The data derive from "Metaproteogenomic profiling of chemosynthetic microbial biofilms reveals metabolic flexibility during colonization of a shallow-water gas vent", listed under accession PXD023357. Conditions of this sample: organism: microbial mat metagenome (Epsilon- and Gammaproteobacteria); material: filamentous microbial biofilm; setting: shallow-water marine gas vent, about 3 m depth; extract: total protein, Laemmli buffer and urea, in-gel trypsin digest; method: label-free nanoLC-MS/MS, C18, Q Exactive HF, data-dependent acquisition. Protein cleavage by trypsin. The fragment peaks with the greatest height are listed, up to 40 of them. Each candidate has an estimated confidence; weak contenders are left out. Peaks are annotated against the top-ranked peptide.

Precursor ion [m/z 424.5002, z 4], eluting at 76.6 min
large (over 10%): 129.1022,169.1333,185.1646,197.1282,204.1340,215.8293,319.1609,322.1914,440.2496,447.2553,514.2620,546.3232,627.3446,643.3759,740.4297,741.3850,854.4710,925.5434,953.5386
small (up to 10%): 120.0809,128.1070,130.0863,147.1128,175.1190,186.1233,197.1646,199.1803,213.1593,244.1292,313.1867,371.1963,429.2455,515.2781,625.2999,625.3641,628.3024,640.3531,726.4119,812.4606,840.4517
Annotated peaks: 147.1128 is y_1 +K | 204.1340 is y_2 +G | 319.1609 is y_3 +D | 447.2553 is y_4 +K | 546.3232 is y_5 +V | 643.3759 is y_6 +P | 322.1914 is y_6(2+) | 213.1593 is b_2 +VL | 726.4119 is b_6 | 953.5386 is b_8 +LN | 129.1022 is y_1-18 | 130.0863 is y_1-17 | 186.1233 is y_2-18 | 429.2455 is y_4-18 | 625.3641 is y_6-18 | 313.1867 is y_6-18(2+) | 185.1646 is a_2 | 925.5434 is a_8 | 169.1333 is int. VP-28 | 197.1282 is int. VP | 244.1292 is int. KD | 440.2496 is int. PVKD | 514.2620 is int. IRED
Call: VLIREDLNVPVKDGK 0.90
PTMs: none
Molecular formula: C75H131N21O23
Calculated mass: 1693.9727 Da
Error: -0.6 ppm
Cleavages seen: 9 of 14
Order taken from the database: V1-L2, I3-D6, L7-N8